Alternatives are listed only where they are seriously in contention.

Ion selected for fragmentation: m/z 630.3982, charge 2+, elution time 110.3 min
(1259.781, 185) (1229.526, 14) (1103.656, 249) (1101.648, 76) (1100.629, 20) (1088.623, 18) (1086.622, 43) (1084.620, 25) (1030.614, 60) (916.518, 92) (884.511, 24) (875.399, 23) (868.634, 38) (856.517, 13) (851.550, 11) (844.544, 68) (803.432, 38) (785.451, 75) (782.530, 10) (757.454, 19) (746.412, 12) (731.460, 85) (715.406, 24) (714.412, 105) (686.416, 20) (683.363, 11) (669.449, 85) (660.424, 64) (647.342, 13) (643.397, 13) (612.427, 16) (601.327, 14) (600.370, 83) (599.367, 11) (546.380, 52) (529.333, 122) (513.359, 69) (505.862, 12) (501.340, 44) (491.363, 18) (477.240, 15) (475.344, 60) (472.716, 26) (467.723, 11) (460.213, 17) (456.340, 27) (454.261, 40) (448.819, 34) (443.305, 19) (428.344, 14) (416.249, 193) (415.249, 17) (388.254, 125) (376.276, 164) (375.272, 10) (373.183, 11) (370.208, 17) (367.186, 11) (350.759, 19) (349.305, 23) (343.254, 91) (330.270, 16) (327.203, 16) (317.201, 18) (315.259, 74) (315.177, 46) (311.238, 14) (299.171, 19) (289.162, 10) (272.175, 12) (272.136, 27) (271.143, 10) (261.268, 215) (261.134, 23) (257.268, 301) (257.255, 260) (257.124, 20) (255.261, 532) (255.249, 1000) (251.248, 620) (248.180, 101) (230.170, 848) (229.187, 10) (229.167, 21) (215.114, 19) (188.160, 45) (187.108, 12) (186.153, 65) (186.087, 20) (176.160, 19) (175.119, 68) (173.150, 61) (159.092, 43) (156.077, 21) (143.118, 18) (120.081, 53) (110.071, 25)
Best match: (tmt)-WLANAVK(tmt), 99%
Molecular formula: C54[13C]8H100N12[15N]2O13
Backbone bonds with an ion: 6 of 6
Protein match: Sulfurtransferase (A0A3Q2CC19)
Position in protein: 13-19
Taxon: Cyprinodon variegatus
Measured neutral mass: 1258.782 Da
Residues whose order the peaks leave open: none
Interpreted peaks:
immonium W 159.092
tag ion 230.170
y1+ 376.276
a1+ 388.254
b1+ 416.249
y2+ 475.344
a2+ 501.340
b2+ 529.333
y3+ 546.380
b3+ 600.370
y4-NH3+ 643.397
y4+ 660.424
a4+ 686.416
b4+ 714.412
y5+ 731.460
a5+ 757.454
b5+ 785.451
y6+ 844.544
b6+ 884.511
precursor+ 1259.781

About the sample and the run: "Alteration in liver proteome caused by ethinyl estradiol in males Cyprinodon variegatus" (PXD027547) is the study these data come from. The sample comes from Cyprinodon variegatus. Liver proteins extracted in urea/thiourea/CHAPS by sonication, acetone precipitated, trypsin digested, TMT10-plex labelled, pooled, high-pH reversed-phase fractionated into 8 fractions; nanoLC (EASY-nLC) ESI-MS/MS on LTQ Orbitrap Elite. Sample details: run type: fraction series; material: liver; sex: male; TMT mix: 5 ethinyl estradiol 100 ng/L pools and 5 solvent control (DMSO) pools; time: 7 days exposure. The digestion used trypsin. The data come from LTQ Orbitrap Elite.